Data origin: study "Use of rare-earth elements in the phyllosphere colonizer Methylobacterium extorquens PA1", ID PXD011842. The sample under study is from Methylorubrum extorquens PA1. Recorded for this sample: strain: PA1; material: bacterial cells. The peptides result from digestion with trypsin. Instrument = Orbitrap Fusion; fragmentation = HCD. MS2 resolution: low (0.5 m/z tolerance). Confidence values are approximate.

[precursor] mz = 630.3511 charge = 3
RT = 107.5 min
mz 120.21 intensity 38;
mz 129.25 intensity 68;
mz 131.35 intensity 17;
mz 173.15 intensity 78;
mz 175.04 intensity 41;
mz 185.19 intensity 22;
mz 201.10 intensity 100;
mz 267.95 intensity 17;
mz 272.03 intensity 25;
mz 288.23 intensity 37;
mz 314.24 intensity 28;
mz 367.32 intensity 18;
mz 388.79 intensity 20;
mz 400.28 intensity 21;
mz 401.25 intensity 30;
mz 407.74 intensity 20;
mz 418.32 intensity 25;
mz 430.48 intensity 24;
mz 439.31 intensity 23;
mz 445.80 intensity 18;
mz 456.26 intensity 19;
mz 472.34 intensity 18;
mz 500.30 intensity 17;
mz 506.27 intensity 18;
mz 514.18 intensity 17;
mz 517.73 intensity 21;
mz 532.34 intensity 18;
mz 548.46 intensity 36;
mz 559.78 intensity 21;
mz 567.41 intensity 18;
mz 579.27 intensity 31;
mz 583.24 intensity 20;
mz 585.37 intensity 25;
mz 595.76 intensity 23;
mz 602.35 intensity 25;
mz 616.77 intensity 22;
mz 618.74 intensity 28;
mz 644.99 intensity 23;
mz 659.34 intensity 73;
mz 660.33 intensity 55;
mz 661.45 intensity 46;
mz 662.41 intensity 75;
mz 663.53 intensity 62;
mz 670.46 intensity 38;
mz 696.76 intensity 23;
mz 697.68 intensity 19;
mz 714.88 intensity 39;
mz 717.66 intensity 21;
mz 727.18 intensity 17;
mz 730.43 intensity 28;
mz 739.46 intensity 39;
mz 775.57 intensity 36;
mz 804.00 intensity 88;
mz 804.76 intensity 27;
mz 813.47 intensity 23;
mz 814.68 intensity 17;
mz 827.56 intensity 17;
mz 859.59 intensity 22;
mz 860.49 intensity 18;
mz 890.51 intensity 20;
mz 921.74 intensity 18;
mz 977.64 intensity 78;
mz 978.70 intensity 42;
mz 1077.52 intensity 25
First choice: TVLAAEEVVSDINFLLR
Probability correct: 99%
Alternatives: none close
Elemental formula: C85H141N21O27 | Explained intensity: 39% | Backbone bonds with an ion: 13 of 16 | Source protein: DUF3016 domain-containing protein (TK0001_0907, A0A2N9AJI3) | Residues: 122-138 | Organism: Methylorubrum extorquens | Neutral mass: 1888.031 Da | Order taken from the database: T1-V2, E7-V8
Peak assignments: {"Imm-F": 120.21, "a2": 173.15, "y1": 175.04, "b2": 201.10, "y2": 288.23, "b3": 314.24, "b4-H2O": 367.32, "y3": 401.25, "y7²⁺": 445.80, "b5": 456.26, "b10²⁺": 500.30, "y4": 548.46, "b6-H2O": 567.41, "b6": 585.37, "y5": 662.41, "y12²⁺": 717.66, "y6": 775.57, "b8": 813.47, "y7": 890.51, "y8": 977.64, "y8 isotope": 978.70}